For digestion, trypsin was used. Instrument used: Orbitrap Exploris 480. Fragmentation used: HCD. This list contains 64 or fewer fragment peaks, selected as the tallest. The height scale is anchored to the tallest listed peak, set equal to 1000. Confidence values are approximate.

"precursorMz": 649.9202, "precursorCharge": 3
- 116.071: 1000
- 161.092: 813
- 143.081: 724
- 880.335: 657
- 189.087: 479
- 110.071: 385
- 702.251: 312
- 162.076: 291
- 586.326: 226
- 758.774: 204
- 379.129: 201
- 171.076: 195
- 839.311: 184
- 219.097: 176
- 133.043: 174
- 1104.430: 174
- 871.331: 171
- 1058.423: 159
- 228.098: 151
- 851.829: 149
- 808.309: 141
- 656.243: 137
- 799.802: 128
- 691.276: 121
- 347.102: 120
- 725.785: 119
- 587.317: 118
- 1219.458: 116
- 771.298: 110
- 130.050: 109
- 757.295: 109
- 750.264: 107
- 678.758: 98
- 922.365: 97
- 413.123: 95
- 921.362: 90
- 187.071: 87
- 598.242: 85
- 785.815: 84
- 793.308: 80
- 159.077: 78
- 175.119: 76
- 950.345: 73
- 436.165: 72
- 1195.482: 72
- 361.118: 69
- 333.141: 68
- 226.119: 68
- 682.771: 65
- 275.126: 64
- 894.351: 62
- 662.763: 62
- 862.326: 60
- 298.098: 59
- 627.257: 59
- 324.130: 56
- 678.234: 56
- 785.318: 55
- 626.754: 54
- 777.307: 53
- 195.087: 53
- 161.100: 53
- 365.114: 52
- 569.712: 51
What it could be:
1. STGSVC(cam)HDHQHHGEC(cam)GE(me) (0.90)
Mods: carbamidomethylation on C6, carbamidomethylation on C15 and methylation on E17 | Chemical formula: C75H110N28O30S2 | Calculated mass: 1946.7384 Da | Precursor mass error: +0.2 ppm | Intensity explained: 60% | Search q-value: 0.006 | Stretches of unproven order: S1-T2, H9-Q10, H12-E14
Explained peaks: 110.07 Imm-H; 133.04 Imm-C(cam); 159.08 int TG; 161.09 a2; 162.08 y1; 171.08 b2-H2O; 187.07 int GE; 189.09 b2; 195.09 int HG; 219.10 y2; 228.10 b3-H2O; 275.13 int HH; 298.10 int C(cam)H; 324.13 int HGE; 333.14 b4; 347.10 int GEC(cam); 361.12 y3-H2O; 379.13 y3; 413.12 int C(cam)HD; 678.76 y11²⁺; 702.25 y6; 750.26 y12-NH3²⁺; 758.77 y12²⁺; 785.32 b14²⁺; 785.82 b14²⁺ M+1; 799.80 y13-NH3²⁺; 808.31 y13²⁺; 839.31 y7; 851.83 y14²⁺; 871.33 y15-H2O²⁺; 880.34 y15²⁺; 950.35 y8-NH3; 1104.43 y9; 1219.46 y10